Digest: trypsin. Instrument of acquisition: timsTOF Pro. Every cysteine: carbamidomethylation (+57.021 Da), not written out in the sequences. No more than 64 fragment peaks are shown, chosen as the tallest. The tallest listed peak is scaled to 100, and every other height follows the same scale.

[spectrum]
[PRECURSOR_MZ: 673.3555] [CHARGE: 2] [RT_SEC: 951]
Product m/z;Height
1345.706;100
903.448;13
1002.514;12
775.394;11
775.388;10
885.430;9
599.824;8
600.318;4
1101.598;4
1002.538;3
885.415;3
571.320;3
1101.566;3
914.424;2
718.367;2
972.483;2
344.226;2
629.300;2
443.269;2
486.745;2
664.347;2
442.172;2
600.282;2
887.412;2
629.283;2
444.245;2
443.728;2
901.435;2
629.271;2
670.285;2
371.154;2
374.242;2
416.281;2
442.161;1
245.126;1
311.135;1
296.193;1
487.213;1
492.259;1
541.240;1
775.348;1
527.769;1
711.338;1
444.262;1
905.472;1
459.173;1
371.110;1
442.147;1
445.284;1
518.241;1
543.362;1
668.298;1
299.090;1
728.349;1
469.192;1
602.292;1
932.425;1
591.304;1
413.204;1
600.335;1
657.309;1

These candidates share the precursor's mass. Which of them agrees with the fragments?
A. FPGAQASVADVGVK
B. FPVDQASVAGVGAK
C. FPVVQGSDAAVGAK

Option C, FPVVQGSDAAVGAK. In terms of matched b and y ions, the counts are 3 for A, 7 for B and 13 for C.

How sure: 99%
Matched peaks:
245.126  b2
374.242  y4
443.269  b4
445.284  y5
571.320  b5
591.304  y13-NH3++
599.824  y13++
664.347  p-H2O++
718.367  y8
775.394  y9
885.430  y10-H2O
901.435  b9
903.448  y10
972.483  b10
1002.514  y11
1101.598  y12
1345.706  p